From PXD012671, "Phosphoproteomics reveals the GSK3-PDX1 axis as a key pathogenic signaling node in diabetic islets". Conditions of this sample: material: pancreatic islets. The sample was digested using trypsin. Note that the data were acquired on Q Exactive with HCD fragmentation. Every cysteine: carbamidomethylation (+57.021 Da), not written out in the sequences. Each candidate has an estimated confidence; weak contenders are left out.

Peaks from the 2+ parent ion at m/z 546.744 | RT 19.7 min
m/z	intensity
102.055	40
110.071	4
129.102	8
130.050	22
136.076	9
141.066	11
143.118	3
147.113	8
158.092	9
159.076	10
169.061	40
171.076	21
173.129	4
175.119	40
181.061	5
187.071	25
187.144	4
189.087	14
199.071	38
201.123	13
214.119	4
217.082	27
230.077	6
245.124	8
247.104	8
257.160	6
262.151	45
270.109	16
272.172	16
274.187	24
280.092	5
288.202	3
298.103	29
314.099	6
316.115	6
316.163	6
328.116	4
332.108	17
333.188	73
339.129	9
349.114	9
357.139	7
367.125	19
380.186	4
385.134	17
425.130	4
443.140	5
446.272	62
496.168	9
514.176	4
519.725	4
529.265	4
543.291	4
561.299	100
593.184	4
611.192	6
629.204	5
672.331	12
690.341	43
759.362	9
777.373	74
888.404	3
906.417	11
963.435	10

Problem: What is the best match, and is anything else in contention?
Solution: EGESEDLASR
Estimated confidence: 0.99

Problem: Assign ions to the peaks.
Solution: 102.055 a1, 158.092 y1-NH3, 159.076 a2, 169.061 b2-H2O, 175.119 y1, 187.071 b2, 189.087 int(ES-CO), 199.071 int(ES-H2O), 217.082 int(ES), 245.124 y2-NH3, 262.151 y2, 298.103 b3-H2O, 314.099 int(SED-H2O), 316.115 b3, 316.163 y3-NH3, 332.108 int(SED), 333.188 y3, 380.186 y7-H2O++, 385.134 b4-H2O, 446.272 y4, 514.176 b5-H2O, 543.291 y5-H2O, 561.299 y5, 629.204 b6-H2O, 672.331 y6-H2O, 690.341 y6, 759.362 y7-H2O, 777.373 y7, 888.404 y8-H2O, 906.417 y8, 963.435 y9